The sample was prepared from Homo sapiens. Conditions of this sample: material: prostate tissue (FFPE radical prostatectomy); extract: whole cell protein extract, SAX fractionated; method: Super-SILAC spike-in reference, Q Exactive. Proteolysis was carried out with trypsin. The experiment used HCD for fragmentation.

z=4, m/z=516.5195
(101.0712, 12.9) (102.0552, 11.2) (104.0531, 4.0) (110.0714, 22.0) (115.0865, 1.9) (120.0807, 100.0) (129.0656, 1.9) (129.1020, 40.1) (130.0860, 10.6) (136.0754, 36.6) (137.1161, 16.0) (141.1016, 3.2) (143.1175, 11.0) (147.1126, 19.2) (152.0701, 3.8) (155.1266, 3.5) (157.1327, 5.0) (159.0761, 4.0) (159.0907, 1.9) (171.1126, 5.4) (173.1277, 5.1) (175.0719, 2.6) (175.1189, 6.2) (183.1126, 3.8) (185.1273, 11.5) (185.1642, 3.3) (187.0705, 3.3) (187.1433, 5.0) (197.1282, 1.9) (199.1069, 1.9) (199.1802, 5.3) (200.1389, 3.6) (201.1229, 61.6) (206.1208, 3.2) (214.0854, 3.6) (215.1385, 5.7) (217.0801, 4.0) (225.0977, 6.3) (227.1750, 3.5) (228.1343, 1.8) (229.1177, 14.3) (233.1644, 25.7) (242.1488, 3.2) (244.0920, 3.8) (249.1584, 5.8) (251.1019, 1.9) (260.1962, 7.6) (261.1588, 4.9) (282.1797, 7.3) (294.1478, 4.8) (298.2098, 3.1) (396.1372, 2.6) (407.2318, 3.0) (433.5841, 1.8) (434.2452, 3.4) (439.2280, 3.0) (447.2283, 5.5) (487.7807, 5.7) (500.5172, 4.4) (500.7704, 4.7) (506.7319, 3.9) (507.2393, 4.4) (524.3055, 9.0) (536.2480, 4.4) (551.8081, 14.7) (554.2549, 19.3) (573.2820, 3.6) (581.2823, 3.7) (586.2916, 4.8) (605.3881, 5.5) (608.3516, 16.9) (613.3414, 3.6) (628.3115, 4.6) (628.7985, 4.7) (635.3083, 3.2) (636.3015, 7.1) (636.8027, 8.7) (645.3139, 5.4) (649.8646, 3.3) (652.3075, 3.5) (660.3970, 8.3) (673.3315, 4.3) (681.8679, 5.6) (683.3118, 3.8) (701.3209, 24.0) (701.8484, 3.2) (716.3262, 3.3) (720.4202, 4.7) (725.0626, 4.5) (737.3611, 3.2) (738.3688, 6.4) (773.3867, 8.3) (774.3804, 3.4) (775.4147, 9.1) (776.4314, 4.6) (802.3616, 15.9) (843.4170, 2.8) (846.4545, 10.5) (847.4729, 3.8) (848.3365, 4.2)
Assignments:
ion	m/z
immonium E	102.0552
immonium M	104.0531
immonium H	110.0714
immonium F	120.0807
y(1)-H2O	129.1020
y(1)-NH3	130.0860
y(1)	147.1126
y(3)++	187.1433
b(2)	225.0977
internal LGA	242.1488
internal ADG	244.0920
y(2)	260.1962
b(4)	439.2280
y(9)++	487.7807
precursor-CH4SO++++	500.5172
precursor-CH4SO++++ iso1	500.7704
b(5)-H2O	536.2480
y(11)++	551.8081
b(5)	554.2549
y(12)++	608.3516
b(12)-NH3++	636.3015
b(12)-NH3++ iso1	636.8027
y(13)-CH4SO++	649.8646
y(6)	660.3970
a(6)	673.3315
y(13)++	681.8679
b(6)-H2O	683.3118
b(6)	701.3209
y(7)	775.4147
y(8)	846.4545
Rank 1: HSTLDFM[+15.9949]LGAKADGETILK (almost certain)
Mods: oxidation on M7
Formula: C90H147N23O30S
Precursor error: +4.1 ppm
Backbone bonds with an ion: 13 of 18
Species: Homo sapiens